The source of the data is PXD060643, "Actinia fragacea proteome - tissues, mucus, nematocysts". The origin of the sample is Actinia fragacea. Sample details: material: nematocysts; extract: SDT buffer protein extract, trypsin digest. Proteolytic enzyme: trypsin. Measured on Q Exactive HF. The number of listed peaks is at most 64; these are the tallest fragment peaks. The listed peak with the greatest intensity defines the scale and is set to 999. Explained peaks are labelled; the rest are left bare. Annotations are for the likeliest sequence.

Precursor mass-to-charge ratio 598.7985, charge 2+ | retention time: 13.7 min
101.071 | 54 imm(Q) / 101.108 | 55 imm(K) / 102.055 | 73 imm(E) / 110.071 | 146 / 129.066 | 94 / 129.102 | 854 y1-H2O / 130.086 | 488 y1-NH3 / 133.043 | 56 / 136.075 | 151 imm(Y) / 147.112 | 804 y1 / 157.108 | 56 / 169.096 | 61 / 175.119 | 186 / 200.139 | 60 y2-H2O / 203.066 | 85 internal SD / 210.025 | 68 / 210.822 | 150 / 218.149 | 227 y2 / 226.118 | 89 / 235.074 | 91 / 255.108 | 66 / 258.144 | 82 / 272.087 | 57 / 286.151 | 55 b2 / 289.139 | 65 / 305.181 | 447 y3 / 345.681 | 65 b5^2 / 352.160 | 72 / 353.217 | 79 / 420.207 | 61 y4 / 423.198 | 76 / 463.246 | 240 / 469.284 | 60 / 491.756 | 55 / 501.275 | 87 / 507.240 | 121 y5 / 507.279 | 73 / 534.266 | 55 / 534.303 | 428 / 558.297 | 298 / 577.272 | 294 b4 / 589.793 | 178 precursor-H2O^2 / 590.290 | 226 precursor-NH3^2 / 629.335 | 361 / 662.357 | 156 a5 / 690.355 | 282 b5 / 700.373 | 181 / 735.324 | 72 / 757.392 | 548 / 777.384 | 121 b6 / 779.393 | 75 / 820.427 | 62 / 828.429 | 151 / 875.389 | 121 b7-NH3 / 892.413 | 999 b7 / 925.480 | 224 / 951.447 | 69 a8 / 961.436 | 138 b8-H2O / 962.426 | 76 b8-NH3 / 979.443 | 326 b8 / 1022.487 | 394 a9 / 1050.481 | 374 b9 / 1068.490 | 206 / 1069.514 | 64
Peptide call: REYQLSDSAK (99%)
Modifications: none | Elemental formula: C50H81N15O19 | Theoretical neutral mass: 1195.5833 Da | Error: -0.7 ppm | Matched intensity: 61% | Bond coverage: 7 of 9